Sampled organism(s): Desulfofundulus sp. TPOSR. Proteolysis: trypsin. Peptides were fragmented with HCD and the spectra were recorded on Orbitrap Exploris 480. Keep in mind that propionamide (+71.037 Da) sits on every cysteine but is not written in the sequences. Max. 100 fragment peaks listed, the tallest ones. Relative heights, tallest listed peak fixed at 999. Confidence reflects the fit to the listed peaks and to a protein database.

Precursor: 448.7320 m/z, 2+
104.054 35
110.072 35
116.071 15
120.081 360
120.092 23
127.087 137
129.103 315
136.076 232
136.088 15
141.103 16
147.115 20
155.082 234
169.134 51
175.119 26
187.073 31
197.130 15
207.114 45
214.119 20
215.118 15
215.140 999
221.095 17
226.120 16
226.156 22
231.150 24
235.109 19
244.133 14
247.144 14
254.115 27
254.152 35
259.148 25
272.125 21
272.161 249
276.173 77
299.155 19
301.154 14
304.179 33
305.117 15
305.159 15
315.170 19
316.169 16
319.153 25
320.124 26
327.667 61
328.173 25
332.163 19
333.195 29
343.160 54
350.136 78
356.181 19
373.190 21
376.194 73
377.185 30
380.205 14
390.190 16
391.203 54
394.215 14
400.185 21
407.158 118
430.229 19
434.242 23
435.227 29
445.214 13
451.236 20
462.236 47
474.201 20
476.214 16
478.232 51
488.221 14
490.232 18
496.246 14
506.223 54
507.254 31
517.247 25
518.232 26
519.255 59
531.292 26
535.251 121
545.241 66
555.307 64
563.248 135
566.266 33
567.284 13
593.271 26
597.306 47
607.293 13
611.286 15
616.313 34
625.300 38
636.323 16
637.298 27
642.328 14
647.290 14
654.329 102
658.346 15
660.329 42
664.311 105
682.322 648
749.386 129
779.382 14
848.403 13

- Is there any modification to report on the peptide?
  No, none to report.

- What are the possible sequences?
  FKDAYGPV - secure

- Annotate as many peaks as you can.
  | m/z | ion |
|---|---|
| 120.081 | immonium F |
| 127.087 | GP-CO internal |
| 136.076 | immonium Y |
| 155.082 | GP internal |
| 187.073 | DA internal |
| 197.130 | y2-H2O |
| 207.114 | AY-CO internal |
| 215.140 | y2 |
| 221.095 | YG internal |
| 235.109 | AY internal |
| 254.152 | y3-H2O |
| 259.148 | b2-NH3 |
| 272.161 | y3 |
| 276.173 | b2 |
| 315.170 | KDA internal |
| 350.136 | DAY internal |
| 373.190 | b3-H2O |
| 390.190 | b7^2+ |
| 391.203 | b3 |
| 407.158 | DAYG internal |
| 434.242 | a4 |
| 435.227 | y4 |
| 445.214 | b4-NH3 |
| 462.236 | b4 |
| 478.232 | KDAY internal |
| 597.306 | a5 |
| 607.293 | b5-H2O |
| 625.300 | b5 |
| 654.329 | a6 |
| 664.311 | b6-H2O |
| 682.322 | b6 |
| 749.386 | y7 |
| 779.382 | b7 |

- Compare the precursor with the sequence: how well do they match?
  m/z (calc) = 448.7293; error = +6.1 ppm.